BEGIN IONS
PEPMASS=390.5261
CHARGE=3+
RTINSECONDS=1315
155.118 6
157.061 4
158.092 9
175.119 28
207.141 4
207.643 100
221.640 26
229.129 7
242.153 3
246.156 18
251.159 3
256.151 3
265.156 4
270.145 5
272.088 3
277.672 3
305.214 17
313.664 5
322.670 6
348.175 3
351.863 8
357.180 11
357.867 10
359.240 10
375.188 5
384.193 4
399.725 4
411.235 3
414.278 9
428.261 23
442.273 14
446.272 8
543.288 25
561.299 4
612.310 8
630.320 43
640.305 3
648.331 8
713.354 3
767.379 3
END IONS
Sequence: (tmtpro)-HS(ph)DSIAR
Assignment confidence: 65%
Next best: (tmtpro)-HSDS(ph)IAR (prob. 30%)
From protein: Serine/arginine-rich splicing factor 12 (SRSF12, Q8WXF0) | Location: 216-222 | Organism: Homo sapiens
Peaks accounted for for the first candidate:
* 175.12 = y1+
* 246.16 = y2+
* 359.24 = y3+
* 446.27 = y4+
* 561.30 = y5+
* 442.27 = b1+
* 221.64 = b1++
* 158.09 = y1-NH3+
* 229.13 = y2-NH3+
* 428.26 = y4-H2O+
* 543.29 = y5-H2O+
* 630.32 = y6-H3PO4+
* 256.15 = b2-H3PO4++
* 313.66 = b3-H3PO4++
* 713.35 = b4-H3PO4+
* 357.18 = b4-H3PO4++
* 414.28 = a1+
* 357.87 = parent-H3PO4+++
* 305.21 = intact tag

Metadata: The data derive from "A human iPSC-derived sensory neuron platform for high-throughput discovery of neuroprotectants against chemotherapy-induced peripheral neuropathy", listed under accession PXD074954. organism=Homo sapiens. Recorded for this sample: run type: fraction series; extract: Fe-NTA phosphopeptide enrichment; fraction: 7. Cleaved with trypsin. MS/MS on Orbitrap Ascend, fragmentation by HCD.